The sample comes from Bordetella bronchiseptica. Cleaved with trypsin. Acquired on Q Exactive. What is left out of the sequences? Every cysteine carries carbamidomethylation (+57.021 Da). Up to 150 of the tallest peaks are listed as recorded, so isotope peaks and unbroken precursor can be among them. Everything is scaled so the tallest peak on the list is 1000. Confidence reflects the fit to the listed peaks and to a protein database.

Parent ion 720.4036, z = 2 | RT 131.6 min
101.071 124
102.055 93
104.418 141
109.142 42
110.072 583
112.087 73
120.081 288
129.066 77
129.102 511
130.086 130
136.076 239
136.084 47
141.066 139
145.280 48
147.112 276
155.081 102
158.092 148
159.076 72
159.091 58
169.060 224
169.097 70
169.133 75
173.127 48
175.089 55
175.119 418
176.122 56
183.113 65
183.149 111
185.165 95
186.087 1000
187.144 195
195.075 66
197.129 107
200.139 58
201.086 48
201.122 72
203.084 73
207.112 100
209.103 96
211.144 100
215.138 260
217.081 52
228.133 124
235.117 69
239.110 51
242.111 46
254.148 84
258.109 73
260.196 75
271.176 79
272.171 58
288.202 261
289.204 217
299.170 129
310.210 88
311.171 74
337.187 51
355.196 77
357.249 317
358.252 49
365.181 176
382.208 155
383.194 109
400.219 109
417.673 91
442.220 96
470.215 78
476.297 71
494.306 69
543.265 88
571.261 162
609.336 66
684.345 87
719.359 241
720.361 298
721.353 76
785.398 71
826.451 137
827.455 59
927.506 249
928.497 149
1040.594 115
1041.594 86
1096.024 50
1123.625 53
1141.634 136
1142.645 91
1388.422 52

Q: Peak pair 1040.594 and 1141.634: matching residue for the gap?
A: The gap amounts to 101.040; the matching residue is threonine (T) at residue mass 101.048.

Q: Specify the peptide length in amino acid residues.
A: Length: 14 residues.

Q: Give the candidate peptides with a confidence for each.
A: ANLTLTGGFAHPLK, confident

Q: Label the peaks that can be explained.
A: 110.072: Imm-H, 120.081: Imm-F, 129.102: y(1)-H2O, 130.086: y(1)-NH3, 141.066: int. TG-H2O, 147.112: y(1), 158.092: a(2), 159.076: int. TG, 169.060: b(2)-NH3, 183.149: int. PL-CO, 186.087: b(2), 187.144: int. LT-CO, 197.129: int. LT-H2O, 200.139: int. NL-CO, 209.103: int. AH, 211.144: int. PL, 215.138: int. LT, 228.133: int. NL, 235.117: int. HP, 260.196: y(2), 271.176: a(3), 299.170: b(3), 357.249: y(3), 358.252: y(3) 13C, 382.208: b(4)-H2O, 383.194: b(4)-NH3, 400.219: b(4), 476.297: y(4)-H2O, 494.306: y(4), 826.451: y(8), 827.455: y(8) 13C, 927.506: y(9), 928.497: b(10)-H2O, 1040.594: y(10), 1041.594: y(10) 13C, 1123.625: y(11)-H2O, 1141.634: y(11), 1142.645: y(11) 13C

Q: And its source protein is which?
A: N-acetyltransferase YedL (L490_1480, A0ABR4RAV0), residues 178 to 191.

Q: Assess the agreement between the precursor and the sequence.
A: By calculation the m/z is 720.4039, which means an error of -0.4 ppm.